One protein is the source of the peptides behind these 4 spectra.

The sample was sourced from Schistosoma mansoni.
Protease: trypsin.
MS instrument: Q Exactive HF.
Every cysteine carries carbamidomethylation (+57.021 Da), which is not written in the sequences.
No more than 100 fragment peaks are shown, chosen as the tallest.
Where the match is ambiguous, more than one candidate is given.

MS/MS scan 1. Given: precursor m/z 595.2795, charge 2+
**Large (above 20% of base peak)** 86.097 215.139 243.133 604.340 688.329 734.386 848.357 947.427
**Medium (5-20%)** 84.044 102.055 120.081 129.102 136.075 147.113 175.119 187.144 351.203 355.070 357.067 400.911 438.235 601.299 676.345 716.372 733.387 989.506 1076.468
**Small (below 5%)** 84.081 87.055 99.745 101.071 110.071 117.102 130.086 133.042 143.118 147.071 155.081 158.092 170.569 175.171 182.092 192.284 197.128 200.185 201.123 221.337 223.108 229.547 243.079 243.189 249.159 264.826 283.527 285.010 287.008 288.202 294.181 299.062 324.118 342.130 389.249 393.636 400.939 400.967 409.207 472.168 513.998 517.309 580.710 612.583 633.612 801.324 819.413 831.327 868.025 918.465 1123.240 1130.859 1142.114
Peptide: LEVCSYSGFK
Estimated confidence: firm, 99%
Labelled peaks: 86.10 = L/I immonium, 848.36 = y7, 947.43 = y8, 215.14 = a2, 243.13 = b2, 688.33 = y6, 438.24 = y4, 601.30 = y5, 351.20 = y3, 129.10 = y1-18, 147.11 = y1, 102.06 = E immonium, 84.04 = E-18 immonium, 120.08 = F immonium, 136.08 = Y immonium, 1076.47 = y9, 84.08 = K-17 immonium, 831.33 = y7-17, 294.18 = y2, 130.09 = y1-17, 133.04 = C(cam) immonium

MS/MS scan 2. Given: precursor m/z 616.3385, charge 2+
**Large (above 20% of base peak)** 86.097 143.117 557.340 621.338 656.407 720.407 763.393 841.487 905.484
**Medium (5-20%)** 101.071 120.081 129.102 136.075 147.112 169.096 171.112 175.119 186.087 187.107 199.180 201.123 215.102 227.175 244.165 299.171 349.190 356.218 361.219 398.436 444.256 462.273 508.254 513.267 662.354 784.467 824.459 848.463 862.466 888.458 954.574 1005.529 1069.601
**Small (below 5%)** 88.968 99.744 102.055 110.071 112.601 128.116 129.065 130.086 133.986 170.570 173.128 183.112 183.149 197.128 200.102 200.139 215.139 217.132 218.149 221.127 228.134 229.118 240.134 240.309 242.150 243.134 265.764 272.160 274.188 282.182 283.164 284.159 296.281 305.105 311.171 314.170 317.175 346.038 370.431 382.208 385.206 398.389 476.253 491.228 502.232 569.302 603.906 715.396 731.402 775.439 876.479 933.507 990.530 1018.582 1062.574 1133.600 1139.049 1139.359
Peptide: GIAGASLAEIMAK
Estimated confidence: firm, 99%
Labelled peaks: 86.10 = L/I immonium, 143.12 = a2, 171.11 = b2, 201.12 = y2-17, 662.35 = y6, 862.47 = y8, 129.10 = y1-18, 147.11 = y1, 299.17 = b4, 349.19 = y3, 462.27 = y4, 933.51 = y9, 990.53 = y10, 314.17 = int(LAE), 130.09 = y1-17, 272.16 = int(ASL), 775.44 = y7, 218.15 = y2, 102.06 = E immonium, 200.10 = int(AGA), 242.15 = b3, 200.14 = y2-18
Likely co-fragmented peptide: VDIGQVIM(ox)SVR (2+), giving 175.12 = y1, 215.10 = b2, 274.19 = y2, 361.22 = y3, 385.21 = b4, 508.25 = y4, 513.27 = b5, 621.34 = y5, 720.41 = y6, 848.46 = y7, 905.48 = y8, 1133.60 = y10

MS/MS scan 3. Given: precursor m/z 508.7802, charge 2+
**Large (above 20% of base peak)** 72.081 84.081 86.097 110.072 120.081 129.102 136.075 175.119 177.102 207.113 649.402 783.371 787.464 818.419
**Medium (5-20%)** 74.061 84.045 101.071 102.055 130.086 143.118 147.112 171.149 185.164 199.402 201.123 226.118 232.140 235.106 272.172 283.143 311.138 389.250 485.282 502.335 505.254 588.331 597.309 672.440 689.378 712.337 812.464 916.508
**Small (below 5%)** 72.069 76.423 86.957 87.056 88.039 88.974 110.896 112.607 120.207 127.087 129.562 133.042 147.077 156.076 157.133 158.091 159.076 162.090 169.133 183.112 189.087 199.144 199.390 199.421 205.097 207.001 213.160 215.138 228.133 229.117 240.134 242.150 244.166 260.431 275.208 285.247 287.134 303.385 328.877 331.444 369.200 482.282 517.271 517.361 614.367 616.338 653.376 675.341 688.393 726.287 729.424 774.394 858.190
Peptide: GFYFINKK
Estimated confidence: firm, 99%
Labelled peaks: 86.10 = L/I immonium, 136.08 = Y immonium, 120.08 = F immonium, 129.10 = y1-18, 177.10 = a2, 649.40 = y5, 84.08 = K-17 immonium, 147.11 = y1, 812.46 = y6, 389.25 = y3, 130.09 = y1-17, 502.34 = y4, 205.10 = b2, 87.06 = N immonium, 275.21 = y2

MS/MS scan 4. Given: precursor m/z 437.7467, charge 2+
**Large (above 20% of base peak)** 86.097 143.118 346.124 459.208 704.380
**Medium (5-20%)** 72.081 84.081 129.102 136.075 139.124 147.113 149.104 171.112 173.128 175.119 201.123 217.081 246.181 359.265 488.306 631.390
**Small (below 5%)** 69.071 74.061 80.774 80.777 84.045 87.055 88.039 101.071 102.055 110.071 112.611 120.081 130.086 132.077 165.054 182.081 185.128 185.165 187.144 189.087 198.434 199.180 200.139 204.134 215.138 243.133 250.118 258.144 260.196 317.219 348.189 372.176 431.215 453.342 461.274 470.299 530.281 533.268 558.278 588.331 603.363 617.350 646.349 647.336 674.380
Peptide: GISEELVK
Estimated confidence: firm, 99%
Labelled peaks: 143.12 = a2, 86.10 = L/I immonium, 704.38 = y6, 346.12 = int(SEE), 459.21 = int(ISEE), 201.12 = int(IS), 147.11 = y1, 171.11 = b2, 217.08 = int(SE), 246.18 = y2, 129.10 = y1-18, 84.08 = K-17 immonium, 72.08 = V immonium, 488.31 = y4, 173.13 = int(IS-28), 359.27 = y3, 130.09 = y1-17, 243.13 = int(EL), 617.35 = y5, 84.05 = E-18 immonium, 189.09 = int(SE-28), 102.06 = E immonium, 215.14 = int(EL-28), 470.30 = y4-18, 372.18 = int(EEL), 258.14 = b3

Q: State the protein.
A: Large ribosomal subunit protein eL24 (G4VLF7).

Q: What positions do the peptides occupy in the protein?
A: LEVCSYSGFK (3-12), GFYFINKK (28-35), GISEELVK (62-69), GIAGASLAEIMAK (81-93).

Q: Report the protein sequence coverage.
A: covered=39; length=110 residues; coverage=35%